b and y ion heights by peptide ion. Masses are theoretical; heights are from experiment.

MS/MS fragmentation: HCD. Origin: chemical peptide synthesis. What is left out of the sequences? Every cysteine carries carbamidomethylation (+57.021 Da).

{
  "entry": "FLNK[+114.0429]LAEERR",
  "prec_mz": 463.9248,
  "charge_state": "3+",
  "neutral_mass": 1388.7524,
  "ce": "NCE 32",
  "mass": [166.114, 175.119, 230.635, 261.160, 330.675, 331.220, 387.217, 460.263, 508.286, 565.307, 621.849, 660.342, 773.426],
  "abundance": [2, 7, 5, 5, 3, 6, 8, 2, 17, 100, 49, 2, 1],
  "assignment": ["y2^2", "y1", "y3^2", "b2", "y5^2", "y2", "y6^2", "y3", "y7^2", "y8^2", "y9^2", "y5", "y6"]
}